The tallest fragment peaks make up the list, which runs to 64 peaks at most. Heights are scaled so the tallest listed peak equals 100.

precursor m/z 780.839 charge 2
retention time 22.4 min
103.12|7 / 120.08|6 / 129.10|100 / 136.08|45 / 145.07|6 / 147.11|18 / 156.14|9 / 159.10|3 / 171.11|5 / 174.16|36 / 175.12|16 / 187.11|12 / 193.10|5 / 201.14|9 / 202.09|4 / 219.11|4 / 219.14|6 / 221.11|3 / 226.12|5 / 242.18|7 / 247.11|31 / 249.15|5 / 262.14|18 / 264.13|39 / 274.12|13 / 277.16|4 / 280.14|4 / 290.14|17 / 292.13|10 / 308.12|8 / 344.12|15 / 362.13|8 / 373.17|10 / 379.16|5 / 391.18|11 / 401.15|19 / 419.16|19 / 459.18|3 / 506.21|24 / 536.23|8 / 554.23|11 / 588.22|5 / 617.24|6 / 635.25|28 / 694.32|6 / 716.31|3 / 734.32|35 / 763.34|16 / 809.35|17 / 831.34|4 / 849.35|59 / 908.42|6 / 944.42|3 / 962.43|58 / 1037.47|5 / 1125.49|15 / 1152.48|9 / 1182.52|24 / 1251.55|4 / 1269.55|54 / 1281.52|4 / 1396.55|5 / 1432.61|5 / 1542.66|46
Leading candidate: QYSGYLDVEDEDK (almost certain, 99%)
Mods: none
Elemental formula: C67H97N15O28
Calculated monoisotopic mass: 1559.6627 Da
Share of listed intensity explained: 66%
Observed mass: 1559.663 Da
Peak annotations: 262.14 y2, 391.18 y3, 506.21 y4, 635.25 y5, 734.32 y6, 849.35 y7, 962.43 y8, 1125.49 y9, 1182.52 y10, 1269.55 y11, 1432.61 y12, 292.13 b2, 379.16 b3, 129.10 y1-H2O, 373.17 y3-H2O, 617.24 y5-H2O, 716.31 y6-H2O, 831.34 y7-H2O, 944.42 y8-H2O, 1251.55 y11-H2O, 274.12 b2-H2O, 362.13 b3-NH3, 419.16 b4-NH3, 694.32 b6-H2O, 809.35 b7-H2O, 908.42 b8-H2O, 1037.47 b9-H2O, 1152.48 b10-H2O, 1281.52 b11-H2O, 1396.55 b12-H2O, 264.13 a2, 277.16 internal YL, 308.12 internal YSG, 136.08 imm Y

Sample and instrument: Proteolysis: trypsin.